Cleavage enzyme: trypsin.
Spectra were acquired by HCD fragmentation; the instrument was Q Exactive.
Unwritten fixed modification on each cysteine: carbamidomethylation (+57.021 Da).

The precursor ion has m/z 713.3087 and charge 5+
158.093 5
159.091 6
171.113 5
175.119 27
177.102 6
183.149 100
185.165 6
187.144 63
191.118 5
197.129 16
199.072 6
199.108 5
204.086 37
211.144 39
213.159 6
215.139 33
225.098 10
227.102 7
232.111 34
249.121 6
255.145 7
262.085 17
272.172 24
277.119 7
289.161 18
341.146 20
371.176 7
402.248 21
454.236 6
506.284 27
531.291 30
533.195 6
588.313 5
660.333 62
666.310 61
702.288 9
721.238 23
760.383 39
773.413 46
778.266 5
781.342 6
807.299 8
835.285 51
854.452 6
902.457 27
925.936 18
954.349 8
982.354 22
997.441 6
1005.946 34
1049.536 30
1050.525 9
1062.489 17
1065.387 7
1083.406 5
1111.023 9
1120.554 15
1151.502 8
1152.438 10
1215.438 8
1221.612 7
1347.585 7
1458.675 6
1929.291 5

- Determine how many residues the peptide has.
  Residues: 29.

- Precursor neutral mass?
  The neutral mass is 3561.507 Da, from (m/z − 1.00728) × 5.

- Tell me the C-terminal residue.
  Arginine, R.

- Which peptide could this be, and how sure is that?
  CRCEDGGFTCVPLCSEDVRLPSWDCPHPR, probability 0.99

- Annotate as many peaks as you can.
  y1-NH3 158.09 | imm(W) 159.09 | y1 175.12 | y2-NH3 255.15 | y2 272.17 | internal PLC 371.18 | y4 506.28 | b9-H2O 2+ 533.20 | y5 666.31 | b5 721.24 | y12 2+ 760.38 | b6 778.27 | y6 781.34 | b7 835.29 | y15 2+ 925.94 | a8 954.35 | b8 982.35 | y16-NH3 2+ 997.44 | y16 2+ 1005.95 | y17 2+ 1062.49 | b9-H2O 1065.39 | b9 1083.41 | y18 2+ 1111.02 | y9 1151.50

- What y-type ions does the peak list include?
  y1, y2, y4, y5, y6, y9, y12, y15, y16, y17 and y18.